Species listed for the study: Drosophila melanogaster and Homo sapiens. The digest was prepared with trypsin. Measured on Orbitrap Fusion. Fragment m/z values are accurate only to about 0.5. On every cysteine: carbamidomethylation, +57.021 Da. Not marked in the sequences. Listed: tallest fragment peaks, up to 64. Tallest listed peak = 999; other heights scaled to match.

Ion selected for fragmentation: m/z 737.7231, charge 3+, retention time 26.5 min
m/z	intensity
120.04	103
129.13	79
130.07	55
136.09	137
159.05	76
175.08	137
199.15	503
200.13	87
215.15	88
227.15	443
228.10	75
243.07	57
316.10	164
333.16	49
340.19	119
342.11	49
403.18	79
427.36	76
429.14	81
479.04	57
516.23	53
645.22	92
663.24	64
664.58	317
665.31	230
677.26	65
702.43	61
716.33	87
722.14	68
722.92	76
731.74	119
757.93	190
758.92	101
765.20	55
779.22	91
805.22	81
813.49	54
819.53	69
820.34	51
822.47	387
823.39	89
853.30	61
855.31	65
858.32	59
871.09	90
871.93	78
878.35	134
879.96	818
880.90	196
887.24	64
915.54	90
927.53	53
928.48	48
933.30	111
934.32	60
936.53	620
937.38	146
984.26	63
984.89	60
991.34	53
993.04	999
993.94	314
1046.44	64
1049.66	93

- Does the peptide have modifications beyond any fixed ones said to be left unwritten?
  No, nothing to report.

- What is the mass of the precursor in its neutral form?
  The calculation (m/z − 1.00728) × 3 returns 2210.147 Da.

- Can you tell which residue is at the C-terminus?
  That is arginine (R).

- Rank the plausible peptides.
  1) IIILDEADSMTHAAQSALRR (99%)

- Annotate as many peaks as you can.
  m/z 175.08: y_1
m/z 199.15: a_2
m/z 227.15: b_2
m/z 340.19: b_3
m/z 664.58: y_12²⁺
m/z 731.74: prec-H2O³⁺
m/z 757.93: y_14²⁺
m/z 805.22: b_15²⁺
m/z 822.47: y_15²⁺
m/z 871.09: y_16-H2O²⁺
m/z 879.96: y_16²⁺
m/z 936.53: y_17²⁺
m/z 993.04: y_18²⁺
m/z 1049.66: y_19²⁺

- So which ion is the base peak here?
  Ion y_18²⁺ is the peak at m/z 993.04: the last 18 residues (ILDEADSMTHAAQSALRR), charge 2+.

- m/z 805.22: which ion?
  The identity of the m/z 805.22 peak is b_15²⁺: the first 15 residues (IIILDEADSMTHAAQ), charge 2+.

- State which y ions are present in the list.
  y1, y12, y14, y15, y16, y17, y18 and y19.